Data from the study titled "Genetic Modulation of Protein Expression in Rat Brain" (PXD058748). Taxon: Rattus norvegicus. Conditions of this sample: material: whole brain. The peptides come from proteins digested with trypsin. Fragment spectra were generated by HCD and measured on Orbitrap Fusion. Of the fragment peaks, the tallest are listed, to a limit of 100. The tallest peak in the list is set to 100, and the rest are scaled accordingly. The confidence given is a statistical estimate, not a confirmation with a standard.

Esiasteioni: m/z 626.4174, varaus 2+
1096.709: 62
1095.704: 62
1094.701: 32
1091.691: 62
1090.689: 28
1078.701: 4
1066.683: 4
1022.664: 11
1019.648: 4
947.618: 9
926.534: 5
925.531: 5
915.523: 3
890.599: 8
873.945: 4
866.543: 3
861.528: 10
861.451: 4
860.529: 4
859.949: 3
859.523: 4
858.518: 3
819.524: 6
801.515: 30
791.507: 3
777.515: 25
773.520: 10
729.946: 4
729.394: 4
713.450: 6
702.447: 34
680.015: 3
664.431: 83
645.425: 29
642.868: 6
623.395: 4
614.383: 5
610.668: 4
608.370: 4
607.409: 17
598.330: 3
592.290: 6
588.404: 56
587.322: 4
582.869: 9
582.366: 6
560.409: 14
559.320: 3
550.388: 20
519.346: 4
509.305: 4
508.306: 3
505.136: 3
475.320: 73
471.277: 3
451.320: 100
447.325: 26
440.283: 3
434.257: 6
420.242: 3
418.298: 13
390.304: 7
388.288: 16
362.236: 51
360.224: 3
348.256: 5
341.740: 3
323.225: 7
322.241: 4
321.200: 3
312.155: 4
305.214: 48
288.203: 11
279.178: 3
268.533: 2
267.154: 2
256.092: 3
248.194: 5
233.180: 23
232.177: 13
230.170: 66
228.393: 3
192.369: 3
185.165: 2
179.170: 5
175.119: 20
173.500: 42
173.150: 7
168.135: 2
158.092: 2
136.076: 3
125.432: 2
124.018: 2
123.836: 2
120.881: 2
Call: [TMTpro]-GIIGGVK[TMTpro]
P(correct): 0.80
Other candidates: [TMTpro]-GLIGGVK[TMTpro] (prob. 0.20)
Assignments (top candidate): 451.320 (y1) | 664.431 (y4) | 475.320 (b2) | 588.404 (b3) | 362.236 (b1) | 305.214 (whole tag) | 702.447 (b5) | 801.515 (b6) | 645.425 (b4) | 447.325 (a2) | 777.515 (y5) | 550.388 (y2) | 607.409 (y3) | 560.409 (a3) | 773.520 (a6) | 890.599 (y6)